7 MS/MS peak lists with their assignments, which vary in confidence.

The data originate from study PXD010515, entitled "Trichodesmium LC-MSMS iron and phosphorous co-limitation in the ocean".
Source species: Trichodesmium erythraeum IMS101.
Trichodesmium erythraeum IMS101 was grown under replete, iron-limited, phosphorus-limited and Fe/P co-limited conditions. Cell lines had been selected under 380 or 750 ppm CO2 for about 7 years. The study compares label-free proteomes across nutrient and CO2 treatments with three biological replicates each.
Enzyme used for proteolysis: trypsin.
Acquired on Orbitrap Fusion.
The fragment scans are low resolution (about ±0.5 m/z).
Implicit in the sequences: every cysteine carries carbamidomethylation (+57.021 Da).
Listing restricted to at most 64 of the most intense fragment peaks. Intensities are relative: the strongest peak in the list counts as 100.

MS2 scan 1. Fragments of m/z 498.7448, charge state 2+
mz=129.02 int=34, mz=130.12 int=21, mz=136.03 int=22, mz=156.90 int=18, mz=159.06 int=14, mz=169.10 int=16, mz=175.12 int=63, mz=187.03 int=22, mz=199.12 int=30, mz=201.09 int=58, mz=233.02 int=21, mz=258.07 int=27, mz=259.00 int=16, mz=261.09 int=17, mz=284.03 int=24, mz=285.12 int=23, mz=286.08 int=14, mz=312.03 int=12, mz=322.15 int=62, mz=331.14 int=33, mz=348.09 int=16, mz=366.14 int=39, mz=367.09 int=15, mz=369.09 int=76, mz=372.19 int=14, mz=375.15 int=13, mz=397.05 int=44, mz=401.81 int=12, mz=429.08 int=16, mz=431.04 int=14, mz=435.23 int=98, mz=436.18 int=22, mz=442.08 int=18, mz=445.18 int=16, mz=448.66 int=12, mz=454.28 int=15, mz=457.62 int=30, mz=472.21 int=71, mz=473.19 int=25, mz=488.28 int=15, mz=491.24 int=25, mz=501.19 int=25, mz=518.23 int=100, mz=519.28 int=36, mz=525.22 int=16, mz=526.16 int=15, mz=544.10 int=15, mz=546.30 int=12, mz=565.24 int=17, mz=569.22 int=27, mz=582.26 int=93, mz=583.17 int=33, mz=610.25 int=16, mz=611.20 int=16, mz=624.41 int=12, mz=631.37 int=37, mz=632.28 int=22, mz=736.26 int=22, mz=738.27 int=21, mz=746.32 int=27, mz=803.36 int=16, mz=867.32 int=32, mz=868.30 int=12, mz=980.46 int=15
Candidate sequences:
#1 EGDIM[+15.9949]LFR, probability 99%
PTMs: oxidation on M5; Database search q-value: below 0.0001; Observed mass: 995.475 Da
Peak identities: a2 = 159.06, b2-H2O = 169.10, y1 = 175.12, b2 = 187.03, b3-H2O = 284.03, y2 = 322.15, y3 = 435.23, y3 M+1 = 436.18, b5-H2O = 544.10, y4-NH3 = 565.24, y4 = 582.26, y4 M+1 = 583.17, y7 = 867.32, y7 M+1 = 868.30

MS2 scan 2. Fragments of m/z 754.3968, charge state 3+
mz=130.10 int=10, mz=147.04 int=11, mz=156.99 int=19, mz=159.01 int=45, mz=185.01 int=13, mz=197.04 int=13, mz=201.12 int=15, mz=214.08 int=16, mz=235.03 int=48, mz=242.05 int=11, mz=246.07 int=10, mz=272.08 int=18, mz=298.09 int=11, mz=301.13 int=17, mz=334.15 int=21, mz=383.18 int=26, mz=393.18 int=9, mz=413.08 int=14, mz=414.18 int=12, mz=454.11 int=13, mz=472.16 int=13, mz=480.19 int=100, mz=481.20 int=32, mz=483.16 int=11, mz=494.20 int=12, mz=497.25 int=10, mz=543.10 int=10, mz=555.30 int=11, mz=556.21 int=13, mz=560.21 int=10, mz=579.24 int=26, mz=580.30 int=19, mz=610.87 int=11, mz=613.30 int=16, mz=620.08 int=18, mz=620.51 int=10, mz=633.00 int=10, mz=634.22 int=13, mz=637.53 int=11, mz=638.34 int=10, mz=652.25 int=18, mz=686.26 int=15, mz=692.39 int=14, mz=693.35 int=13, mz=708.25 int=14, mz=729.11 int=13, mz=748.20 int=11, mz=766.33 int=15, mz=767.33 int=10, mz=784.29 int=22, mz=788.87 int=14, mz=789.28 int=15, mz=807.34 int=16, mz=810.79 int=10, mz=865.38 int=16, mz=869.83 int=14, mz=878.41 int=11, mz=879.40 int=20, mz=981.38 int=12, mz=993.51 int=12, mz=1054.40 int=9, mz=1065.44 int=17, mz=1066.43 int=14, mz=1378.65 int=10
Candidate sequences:
#1 QLAENLDVAEWNWLVPHVK, probability 99%
PTMs: none; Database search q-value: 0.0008; Observed mass: 2260.169 Da
Peak identities: y1-NH3 = 130.10, y1 = 147.04, imm. W = 159.01, a2 = 214.08, b2 = 242.05, y2 = 246.07, y3 = 383.18, y4 = 480.19, y4 M+1 = 481.20, b5 = 556.21, y5 = 579.24, b6-NH3 = 652.25, y6 = 692.39, b7-H2O = 766.33, b7 = 784.29, b8-H2O = 865.38, y7 = 878.41, b10-H2O = 1065.44, b10-H2O M+1 = 1066.43, y11 = 1378.65

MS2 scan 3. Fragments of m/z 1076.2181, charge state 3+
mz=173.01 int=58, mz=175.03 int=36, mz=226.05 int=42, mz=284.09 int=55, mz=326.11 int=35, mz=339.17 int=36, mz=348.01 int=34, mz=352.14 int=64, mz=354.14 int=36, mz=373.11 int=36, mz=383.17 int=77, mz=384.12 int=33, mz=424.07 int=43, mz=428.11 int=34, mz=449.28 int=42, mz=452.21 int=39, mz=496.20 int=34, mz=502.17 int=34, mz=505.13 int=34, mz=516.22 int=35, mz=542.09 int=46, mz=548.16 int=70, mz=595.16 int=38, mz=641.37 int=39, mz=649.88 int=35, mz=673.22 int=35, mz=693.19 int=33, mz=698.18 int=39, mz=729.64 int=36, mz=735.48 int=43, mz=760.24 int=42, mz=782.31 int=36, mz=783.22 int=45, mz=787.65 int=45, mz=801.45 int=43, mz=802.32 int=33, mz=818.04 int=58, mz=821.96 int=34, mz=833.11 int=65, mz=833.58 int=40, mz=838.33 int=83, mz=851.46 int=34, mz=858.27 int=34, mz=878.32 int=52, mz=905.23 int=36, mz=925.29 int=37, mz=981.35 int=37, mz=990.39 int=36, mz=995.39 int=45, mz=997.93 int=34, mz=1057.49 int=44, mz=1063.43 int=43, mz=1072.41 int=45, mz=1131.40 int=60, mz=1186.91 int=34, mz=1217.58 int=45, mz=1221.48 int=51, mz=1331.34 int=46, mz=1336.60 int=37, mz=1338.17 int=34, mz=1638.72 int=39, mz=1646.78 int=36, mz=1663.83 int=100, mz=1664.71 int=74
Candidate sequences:
#1 TPIQDLWLVGDSTHPGEGTAGVSYSALTVVR, probability 55%
#2 IKIFEEYANGGLEILQDELRGAVNYSER, probability 5%
More than one peptide fits the precursor and some of the fragments.
Observed mass: 3225.632 Da
Peak identities for the leading candidate: y1 = 175.03, a3 = 284.09, y3 = 373.11, y9 or y20 2+ = 995.39, y26 2+ = 1336.60, y17 = 1663.83, y17 M+1 = 1664.71

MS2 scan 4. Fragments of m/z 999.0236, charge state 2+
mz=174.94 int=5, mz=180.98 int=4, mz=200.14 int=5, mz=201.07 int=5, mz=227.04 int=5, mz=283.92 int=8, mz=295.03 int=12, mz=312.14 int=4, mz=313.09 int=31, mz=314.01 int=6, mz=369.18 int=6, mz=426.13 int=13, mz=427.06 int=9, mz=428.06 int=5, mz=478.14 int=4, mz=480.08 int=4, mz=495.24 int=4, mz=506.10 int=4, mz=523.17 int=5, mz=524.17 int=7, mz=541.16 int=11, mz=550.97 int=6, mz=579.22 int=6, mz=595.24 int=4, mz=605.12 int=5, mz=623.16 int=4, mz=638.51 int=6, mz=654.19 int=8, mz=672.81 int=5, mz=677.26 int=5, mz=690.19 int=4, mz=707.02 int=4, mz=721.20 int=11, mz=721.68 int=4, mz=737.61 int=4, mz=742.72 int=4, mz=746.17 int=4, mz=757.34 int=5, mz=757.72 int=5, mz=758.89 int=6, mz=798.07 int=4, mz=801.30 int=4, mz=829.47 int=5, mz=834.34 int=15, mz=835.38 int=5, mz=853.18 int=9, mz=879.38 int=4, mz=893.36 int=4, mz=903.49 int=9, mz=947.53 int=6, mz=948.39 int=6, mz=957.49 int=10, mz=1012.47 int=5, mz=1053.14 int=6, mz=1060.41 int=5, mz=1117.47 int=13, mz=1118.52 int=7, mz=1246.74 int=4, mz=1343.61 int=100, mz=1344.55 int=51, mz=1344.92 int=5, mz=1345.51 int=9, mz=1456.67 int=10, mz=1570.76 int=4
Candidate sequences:
#1 DLPTNLPEGLILGCVTER, probability 99%
PTMs: only the fixed ones; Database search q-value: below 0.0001; Observed mass: 1996.033 Da
Peak identities: y1 = 174.94, b5-H2O = 523.17, b5-NH3 = 524.17, b5 = 541.16, b6 = 654.19, y6 = 721.20, y7 = 834.34, y7 M+1 = 835.38, y8 = 947.53, y9 = 1060.41, y10 = 1117.47, y10 M+1 = 1118.52, y12 = 1343.61, y12 M+1 = 1344.55, y13 = 1456.67, y14 = 1570.76

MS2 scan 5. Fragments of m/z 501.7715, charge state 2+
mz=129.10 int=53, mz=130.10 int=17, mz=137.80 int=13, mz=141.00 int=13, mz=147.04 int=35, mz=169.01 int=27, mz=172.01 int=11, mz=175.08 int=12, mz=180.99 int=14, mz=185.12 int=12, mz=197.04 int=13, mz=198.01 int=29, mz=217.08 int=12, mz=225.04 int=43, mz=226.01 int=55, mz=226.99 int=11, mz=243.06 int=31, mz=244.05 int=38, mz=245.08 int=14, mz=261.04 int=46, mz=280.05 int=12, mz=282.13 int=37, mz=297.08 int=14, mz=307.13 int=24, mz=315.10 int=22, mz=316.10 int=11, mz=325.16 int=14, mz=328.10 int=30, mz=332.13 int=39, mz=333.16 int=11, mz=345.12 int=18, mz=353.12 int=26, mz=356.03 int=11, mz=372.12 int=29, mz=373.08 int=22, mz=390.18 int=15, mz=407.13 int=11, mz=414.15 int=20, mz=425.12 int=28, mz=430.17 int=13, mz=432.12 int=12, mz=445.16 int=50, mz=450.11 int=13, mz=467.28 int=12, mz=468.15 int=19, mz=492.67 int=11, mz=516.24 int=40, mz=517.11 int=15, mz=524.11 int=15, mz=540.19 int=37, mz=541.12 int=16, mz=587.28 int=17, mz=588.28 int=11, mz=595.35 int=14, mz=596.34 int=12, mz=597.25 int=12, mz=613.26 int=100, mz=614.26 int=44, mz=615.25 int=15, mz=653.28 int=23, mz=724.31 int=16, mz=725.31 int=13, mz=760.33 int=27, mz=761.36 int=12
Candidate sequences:
#1 QNFPALANK, probability 99%
PTMs: none; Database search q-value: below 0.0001; Observed mass: 1001.528 Da
Peak identities: y1-H2O = 129.10, y1 = 147.04, b2-H2O = 225.04, b2-NH3 = 226.01, b2 = 243.06, y2 = 261.04, y6 2+ = 307.13, y3-NH3 = 315.10, y3 = 332.13, b3-H2O = 372.12, b3 = 390.18, y4 = 445.16, parent-H2O 2+ = 492.67, y5 = 516.24, y5 M+1 = 517.11, b5-H2O = 540.19, y6 = 613.26, y6 M+1 = 614.26, b6-H2O = 653.28, b7-H2O = 724.31, y7 = 760.33, y7 M+1 = 761.36

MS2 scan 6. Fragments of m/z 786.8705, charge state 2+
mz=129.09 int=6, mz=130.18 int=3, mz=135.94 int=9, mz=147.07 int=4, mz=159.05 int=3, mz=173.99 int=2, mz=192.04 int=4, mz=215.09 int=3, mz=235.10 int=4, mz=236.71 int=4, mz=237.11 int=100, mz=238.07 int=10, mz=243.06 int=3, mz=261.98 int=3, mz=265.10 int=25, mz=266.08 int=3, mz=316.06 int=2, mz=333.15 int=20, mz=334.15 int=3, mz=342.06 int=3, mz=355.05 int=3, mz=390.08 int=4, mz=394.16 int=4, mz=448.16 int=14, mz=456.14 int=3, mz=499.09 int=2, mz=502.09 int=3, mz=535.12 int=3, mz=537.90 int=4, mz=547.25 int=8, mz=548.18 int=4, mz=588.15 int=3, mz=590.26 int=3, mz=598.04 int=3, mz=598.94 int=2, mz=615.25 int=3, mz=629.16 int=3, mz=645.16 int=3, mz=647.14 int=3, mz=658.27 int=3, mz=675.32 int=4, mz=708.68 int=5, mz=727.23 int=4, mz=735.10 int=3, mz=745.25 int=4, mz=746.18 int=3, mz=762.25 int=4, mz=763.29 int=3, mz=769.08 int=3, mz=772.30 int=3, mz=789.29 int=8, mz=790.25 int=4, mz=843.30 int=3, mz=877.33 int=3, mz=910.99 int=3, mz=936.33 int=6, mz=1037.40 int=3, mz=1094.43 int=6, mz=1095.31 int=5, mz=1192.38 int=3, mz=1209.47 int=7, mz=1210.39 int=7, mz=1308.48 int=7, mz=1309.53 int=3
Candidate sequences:
#1 TYVDGTFNQVDWK, probability 99%
PTMs: none; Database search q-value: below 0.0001; Observed mass: 1571.726 Da
Peak identities: y1-H2O = 129.09, imm. Y = 135.94, y1 = 147.07, imm. W = 159.05, a2 = 237.11, b2 = 265.10, y2-NH3 = 316.06, y2 = 333.15, y3 = 448.16, y4 = 547.25, y5-NH3 = 658.27, y5 = 675.32, y6-NH3 = 772.30, y6 = 789.29, y6 M+1 = 790.25, y7 = 936.33, y8 = 1037.40, y9 = 1094.43, y9 M+1 = 1095.31, y10-NH3 = 1192.38, y10 = 1209.47, y11 = 1308.48, y11 M+1 = 1309.53

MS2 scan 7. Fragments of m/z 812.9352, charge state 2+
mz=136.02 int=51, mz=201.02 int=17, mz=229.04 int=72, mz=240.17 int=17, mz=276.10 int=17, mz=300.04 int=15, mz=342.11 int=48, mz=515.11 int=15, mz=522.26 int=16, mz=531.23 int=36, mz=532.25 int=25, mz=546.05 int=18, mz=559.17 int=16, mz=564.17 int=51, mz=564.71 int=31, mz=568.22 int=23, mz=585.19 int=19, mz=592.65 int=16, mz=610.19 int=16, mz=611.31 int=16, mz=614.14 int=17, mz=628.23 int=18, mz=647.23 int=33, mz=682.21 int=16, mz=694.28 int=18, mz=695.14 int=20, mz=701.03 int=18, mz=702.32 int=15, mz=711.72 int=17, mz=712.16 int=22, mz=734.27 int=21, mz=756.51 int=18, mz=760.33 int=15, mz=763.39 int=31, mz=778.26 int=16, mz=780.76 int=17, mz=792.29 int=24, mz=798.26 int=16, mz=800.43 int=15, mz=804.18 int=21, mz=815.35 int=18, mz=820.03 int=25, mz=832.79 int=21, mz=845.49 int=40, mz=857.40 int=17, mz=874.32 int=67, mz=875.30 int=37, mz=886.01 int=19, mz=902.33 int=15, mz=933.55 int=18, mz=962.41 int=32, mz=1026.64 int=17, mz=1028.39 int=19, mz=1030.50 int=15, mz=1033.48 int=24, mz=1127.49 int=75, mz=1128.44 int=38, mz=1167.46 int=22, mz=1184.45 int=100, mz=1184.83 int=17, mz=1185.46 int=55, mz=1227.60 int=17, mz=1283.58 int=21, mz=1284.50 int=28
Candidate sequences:
#1 VELVGPGVNLNQETR, probability 99%
PTMs: none; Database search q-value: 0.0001; Observed mass: 1623.856 Da
Peak identities: a2 = 201.02, b2 = 229.04, y2 = 276.10, b3 = 342.11, y10 2+ = 564.17, y11 2+ = 592.65, y5 = 647.23, y6 = 760.33, y14 2+ = 763.39, y7 = 874.32, y7 M+1 = 875.30, y9 = 1030.50, y10 = 1127.49, y10 M+1 = 1128.44, y11-NH3 = 1167.46, y11 = 1184.45, y12 = 1283.58